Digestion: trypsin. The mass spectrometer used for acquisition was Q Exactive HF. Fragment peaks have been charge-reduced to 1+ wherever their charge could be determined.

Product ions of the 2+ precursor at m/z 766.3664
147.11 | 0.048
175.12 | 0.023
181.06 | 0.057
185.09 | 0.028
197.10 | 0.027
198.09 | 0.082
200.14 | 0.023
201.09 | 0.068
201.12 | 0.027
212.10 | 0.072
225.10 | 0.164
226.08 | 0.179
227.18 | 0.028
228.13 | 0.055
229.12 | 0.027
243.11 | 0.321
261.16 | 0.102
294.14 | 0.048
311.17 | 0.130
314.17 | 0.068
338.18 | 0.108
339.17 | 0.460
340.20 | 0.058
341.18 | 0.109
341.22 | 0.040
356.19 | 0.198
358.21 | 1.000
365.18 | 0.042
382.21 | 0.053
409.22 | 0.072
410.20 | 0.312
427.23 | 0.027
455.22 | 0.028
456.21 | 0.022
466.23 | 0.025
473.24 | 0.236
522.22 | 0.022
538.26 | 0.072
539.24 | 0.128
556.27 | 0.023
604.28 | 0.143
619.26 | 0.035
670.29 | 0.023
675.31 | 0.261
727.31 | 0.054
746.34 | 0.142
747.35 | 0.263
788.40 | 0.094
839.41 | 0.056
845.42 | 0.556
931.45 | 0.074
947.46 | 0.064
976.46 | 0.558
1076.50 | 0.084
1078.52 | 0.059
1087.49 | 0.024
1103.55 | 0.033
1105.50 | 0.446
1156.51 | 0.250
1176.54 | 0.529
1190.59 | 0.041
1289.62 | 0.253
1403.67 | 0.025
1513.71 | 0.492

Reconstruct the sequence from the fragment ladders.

A neutral mass of 1530.718 Da follows from the precursor at m/z 766.3664 with charge 2+.

y series, C-terminal end first, starting from the mass of water plus a proton (19.018):
y1 147.11: +128.09 = K
y2 261.16: +114.05 = N
y3 358.21: +97.05 = P
y4 473.24: +115.03 = D
y5 604.28: +131.04 = M
y6 675.31: +71.03 = A
y7 788.40: +113.09 = L/I
y8 845.42: +57.02 = G
y9 976.46: +131.04 = M
y10 1105.50: +129.04 = E
y11 1176.54: +71.04 = A
y12 1289.62: +113.08 = L/I
y13 1403.67: +114.05 = N
Between the last y ion and the whole peptide (MH+): 128.06 = Q

From the N-terminus, the b series, with one proton (1.007) as its origin:
b2 243.11: +242.10 = a gap that may be N + Q (this step gives no order)
b3 356.19: +113.08 = L/I
b4 427.23: +71.04 = A
b5 556.27: +129.04 = E

The matched peptide is QNLAEMGLAMDPNK, calculated mass 1530.717 Da. Telling L from I takes more than these masses.

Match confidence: 99%
Ion assignments:
147.11 y1
261.16 y2
358.21 y3
473.24 y4
604.28 y5
675.31 y6
788.40 y7
845.42 y8
976.46 y9
1105.50 y10
1176.54 y11
1289.62 y12
1403.67 y13
243.11 b2
356.19 b3
427.23 b4
556.27 b5
340.20 y3-H2O
341.18 y3-NH3
455.22 y4-H2O
456.21 y4-NH3
1087.49 y10-H2O
225.10 b2-H2O
226.08 b2-NH3
338.18 b3-H2O
339.17 b3-NH3
409.22 b4-H2O
410.20 b4-NH3
538.26 b5-H2O
539.24 b5-NH3
670.29 b6-NH3
727.31 b7-NH3
839.41 b8-H2O
1156.51 b11-H2O
200.14 NL-CO internal
201.09 AE internal
212.10 PN internal
228.13 NL internal
314.17 LAE internal